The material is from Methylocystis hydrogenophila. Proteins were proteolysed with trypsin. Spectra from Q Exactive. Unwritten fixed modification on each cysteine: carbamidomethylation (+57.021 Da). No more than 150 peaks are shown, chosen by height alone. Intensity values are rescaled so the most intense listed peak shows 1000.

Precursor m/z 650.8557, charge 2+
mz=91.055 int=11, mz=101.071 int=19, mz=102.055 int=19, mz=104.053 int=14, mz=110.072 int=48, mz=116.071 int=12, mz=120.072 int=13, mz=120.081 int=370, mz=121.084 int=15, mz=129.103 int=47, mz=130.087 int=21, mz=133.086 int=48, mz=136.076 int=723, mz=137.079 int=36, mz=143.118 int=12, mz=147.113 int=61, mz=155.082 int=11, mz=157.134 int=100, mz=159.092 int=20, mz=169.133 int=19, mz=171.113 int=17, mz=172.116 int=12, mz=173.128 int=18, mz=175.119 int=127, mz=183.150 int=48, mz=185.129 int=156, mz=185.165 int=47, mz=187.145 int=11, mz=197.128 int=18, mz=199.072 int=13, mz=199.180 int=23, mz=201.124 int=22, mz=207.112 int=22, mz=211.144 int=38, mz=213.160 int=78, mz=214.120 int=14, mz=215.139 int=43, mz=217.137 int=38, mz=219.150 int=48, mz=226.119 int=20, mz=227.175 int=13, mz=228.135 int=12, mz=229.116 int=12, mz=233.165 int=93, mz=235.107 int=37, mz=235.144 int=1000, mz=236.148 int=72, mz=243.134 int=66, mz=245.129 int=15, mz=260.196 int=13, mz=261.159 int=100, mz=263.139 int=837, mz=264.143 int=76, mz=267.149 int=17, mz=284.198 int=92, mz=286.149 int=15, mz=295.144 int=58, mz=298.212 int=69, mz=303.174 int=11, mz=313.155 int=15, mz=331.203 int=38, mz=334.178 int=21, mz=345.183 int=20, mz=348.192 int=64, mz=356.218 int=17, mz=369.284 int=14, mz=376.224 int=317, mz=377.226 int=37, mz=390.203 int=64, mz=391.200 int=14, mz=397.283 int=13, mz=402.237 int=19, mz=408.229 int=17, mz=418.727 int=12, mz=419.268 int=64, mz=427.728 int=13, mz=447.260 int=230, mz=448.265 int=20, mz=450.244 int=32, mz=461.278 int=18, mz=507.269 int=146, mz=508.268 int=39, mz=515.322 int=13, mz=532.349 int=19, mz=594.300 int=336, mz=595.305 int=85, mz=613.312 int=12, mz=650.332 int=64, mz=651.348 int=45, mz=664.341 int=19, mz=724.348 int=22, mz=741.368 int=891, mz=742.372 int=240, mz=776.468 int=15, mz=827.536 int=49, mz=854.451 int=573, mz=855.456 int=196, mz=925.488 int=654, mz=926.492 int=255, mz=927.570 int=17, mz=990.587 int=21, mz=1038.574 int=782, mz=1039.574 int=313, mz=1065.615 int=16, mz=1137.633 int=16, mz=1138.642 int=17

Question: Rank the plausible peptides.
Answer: YVLAIFSGFQR - 0.99

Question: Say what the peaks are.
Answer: Imm-Q 101.071 | Imm-F 120.081 | Imm-F isotope 121.084 | Imm-Y 136.076 | Imm-Y isotope 137.079 | int. LA-CO 157.134 | y1+ 175.119 | int. LA 185.129 | int. VL-CO 185.165 | int. FS-CO 207.112 | int. VL 213.160 | int. IF-CO 233.165 | int. FS 235.107 | a2+ 235.144 | a2+ isotope 236.148 | b2-H2O+ 245.129 | int. IF 261.159 | b2+ 263.139 | b2+ isotope 264.143 | int. VLA 284.198 | y2-NH3+ 286.149 | int. LAI 298.212 | y2+ 303.174 | int. IFS 348.192 | b3+ 376.224 | b3+ isotope 377.226 | int. VLAI 397.283 | y7-H2O++ 418.727 | a4+ 419.268 | y7++ 427.728 | b4+ 447.260 | b4+ isotope 448.265 | y3+ 450.244 | y4+ 507.269 | y4+ isotope 508.268 | y5+ 594.300 | y5+ isotope 595.305 | y6-NH3+ 724.348 | y6+ 741.368 | y6+ isotope 742.372 | y7+ 854.451 | y7+ isotope 855.456 | y8+ 925.488 | y8+ isotope 926.492 | y9+ 1038.574 | y9+ isotope 1039.574 | y10+ 1137.633 | y10+ isotope 1138.642